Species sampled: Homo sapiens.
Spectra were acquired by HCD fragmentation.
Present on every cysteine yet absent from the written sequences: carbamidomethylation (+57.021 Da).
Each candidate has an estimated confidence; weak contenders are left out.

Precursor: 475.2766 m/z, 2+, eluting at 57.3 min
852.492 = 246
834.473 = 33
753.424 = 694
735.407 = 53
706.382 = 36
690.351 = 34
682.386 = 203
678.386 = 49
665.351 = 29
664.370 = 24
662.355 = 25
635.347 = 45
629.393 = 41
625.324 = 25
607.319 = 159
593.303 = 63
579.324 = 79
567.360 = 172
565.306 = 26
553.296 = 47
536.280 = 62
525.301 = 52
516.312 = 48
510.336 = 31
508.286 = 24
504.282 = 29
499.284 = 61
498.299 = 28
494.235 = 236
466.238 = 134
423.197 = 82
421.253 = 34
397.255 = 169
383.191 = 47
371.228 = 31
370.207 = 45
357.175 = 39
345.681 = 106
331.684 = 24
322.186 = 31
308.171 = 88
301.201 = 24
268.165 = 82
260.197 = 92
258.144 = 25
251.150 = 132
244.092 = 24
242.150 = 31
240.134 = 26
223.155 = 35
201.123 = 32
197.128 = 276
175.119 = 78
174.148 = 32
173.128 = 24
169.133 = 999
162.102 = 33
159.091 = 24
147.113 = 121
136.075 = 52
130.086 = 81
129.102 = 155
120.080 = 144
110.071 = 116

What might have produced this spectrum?
PVADGLHLK - confident, 99%

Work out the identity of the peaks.
147.113 → y(1)+
260.197 → y(2)+
397.255 → y(3)+
510.336 → y(4)+
567.360 → y(5)+
682.386 → y(6)+
753.424 → y(7)+
852.492 → y(8)+
197.128 → b(2)+
268.165 → b(3)+
383.191 → b(4)+
553.296 → b(6)+
690.351 → b(7)+
345.681 → b(7)++
129.102 → y(1)-H2O+
130.086 → y(1)-NH3+
664.370 → y(6)-H2O+
735.407 → y(7)-H2O+
169.133 → a(2)+
525.301 → a(6)+
223.155 → int LH-CO
244.092 → int ADG
251.150 → int LH
308.171 → int GLH
357.175 → int ADGL
421.253 → int GLHL
423.197 → int DGLH
110.071 → imm. H